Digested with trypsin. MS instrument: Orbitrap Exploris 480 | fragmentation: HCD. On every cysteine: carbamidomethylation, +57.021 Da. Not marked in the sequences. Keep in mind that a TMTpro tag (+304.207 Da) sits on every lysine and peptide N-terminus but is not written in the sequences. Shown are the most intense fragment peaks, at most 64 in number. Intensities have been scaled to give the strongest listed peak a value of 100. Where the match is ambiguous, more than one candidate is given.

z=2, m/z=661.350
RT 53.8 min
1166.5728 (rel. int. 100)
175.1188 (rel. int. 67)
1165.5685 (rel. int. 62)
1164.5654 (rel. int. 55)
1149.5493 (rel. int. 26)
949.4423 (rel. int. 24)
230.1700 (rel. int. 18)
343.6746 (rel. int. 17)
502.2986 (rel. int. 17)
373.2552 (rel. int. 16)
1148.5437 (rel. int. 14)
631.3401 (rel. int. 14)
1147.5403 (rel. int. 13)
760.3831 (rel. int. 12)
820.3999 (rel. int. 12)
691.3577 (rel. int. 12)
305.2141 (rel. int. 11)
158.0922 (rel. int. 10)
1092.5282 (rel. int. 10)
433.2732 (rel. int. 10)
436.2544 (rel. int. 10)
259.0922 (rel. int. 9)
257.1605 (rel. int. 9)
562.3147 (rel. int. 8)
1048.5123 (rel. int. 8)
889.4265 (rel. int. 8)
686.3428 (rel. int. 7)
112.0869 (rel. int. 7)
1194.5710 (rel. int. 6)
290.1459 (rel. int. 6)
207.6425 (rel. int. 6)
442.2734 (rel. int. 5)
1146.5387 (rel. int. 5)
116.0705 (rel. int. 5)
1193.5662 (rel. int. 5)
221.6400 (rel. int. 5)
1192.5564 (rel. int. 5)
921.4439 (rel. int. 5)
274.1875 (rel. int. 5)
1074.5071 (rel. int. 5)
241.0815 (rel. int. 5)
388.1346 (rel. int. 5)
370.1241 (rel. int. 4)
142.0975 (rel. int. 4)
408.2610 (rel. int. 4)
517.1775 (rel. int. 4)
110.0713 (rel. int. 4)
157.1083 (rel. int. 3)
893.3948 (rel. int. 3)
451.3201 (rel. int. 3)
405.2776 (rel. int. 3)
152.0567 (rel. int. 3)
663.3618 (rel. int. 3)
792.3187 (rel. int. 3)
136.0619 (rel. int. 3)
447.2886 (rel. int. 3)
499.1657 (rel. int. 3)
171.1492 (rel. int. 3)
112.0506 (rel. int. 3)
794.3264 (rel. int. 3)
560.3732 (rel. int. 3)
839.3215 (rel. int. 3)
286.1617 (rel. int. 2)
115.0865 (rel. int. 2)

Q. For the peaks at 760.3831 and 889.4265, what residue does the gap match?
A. Peak-to-peak difference 129.0434; matches glutamate (E), residue mass 129.0426.

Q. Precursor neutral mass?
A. Multiplying (m/z − 1.00728) by 2 gives a neutral mass of 1320.685 Da.

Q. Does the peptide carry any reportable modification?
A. Nope.

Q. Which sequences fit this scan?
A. QEEEEVVR (secure)

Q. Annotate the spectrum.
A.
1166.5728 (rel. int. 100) none
175.1188 (rel. int. 67) y1+
1165.5685 (rel. int. 62) none
1164.5654 (rel. int. 55) none
1149.5493 (rel. int. 26) none
949.4423 (rel. int. 24) b5+
230.1700 (rel. int. 18) none
343.6746 (rel. int. 17) none
502.2986 (rel. int. 17) y4+
373.2552 (rel. int. 16) y3+
1148.5437 (rel. int. 14) none
631.3401 (rel. int. 14) y5+
1147.5403 (rel. int. 13) none
760.3831 (rel. int. 12) y6+
820.3999 (rel. int. 12) b4+
691.3577 (rel. int. 12) b3+
305.2141 (rel. int. 11) whole tag
158.0922 (rel. int. 10) y1-NH3+
1092.5282 (rel. int. 10) none
433.2732 (rel. int. 10) b1+
436.2544 (rel. int. 10) none
259.0922 (rel. int. 9) none
257.1605 (rel. int. 9) y2-NH3+
562.3147 (rel. int. 8) b2+
1048.5123 (rel. int. 8) b6+
889.4265 (rel. int. 8) y7+
686.3428 (rel. int. 7) none
112.0869 (rel. int. 7) imm(R-NH3)
1194.5710 (rel. int. 6) none
290.1459 (rel. int. 6) none
207.6425 (rel. int. 6) none
442.2734 (rel. int. 5) none
1146.5387 (rel. int. 5) none
116.0705 (rel. int. 5) none
1193.5662 (rel. int. 5) none
221.6400 (rel. int. 5) none
1192.5564 (rel. int. 5) none
921.4439 (rel. int. 5) a5+
274.1875 (rel. int. 5) y2+
1074.5071 (rel. int. 5) none
241.0815 (rel. int. 5) none
388.1346 (rel. int. 5) EEE internal
370.1241 (rel. int. 4) EEE-H2O internal
142.0975 (rel. int. 4) none
408.2610 (rel. int. 4) none
517.1775 (rel. int. 4) EEEE internal
110.0713 (rel. int. 4) none
157.1083 (rel. int. 3) y1-H2O+
893.3948 (rel. int. 3) none
451.3201 (rel. int. 3) none
405.2776 (rel. int. 3) a1+
152.0567 (rel. int. 3) none
663.3618 (rel. int. 3) a3+
792.3187 (rel. int. 3) none
136.0619 (rel. int. 3) none
447.2886 (rel. int. 3) none
499.1657 (rel. int. 3) none
171.1492 (rel. int. 3) none
112.0506 (rel. int. 3) none
794.3264 (rel. int. 3) none
560.3732 (rel. int. 3) none
839.3215 (rel. int. 3) none
286.1617 (rel. int. 2) none
115.0865 (rel. int. 2) none

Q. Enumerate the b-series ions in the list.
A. b1, b2, b3, b4, b5 and b6.

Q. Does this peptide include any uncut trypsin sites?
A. Count: 0.

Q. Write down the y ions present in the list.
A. y1, y2, y3, y4, y5, y6 and y7.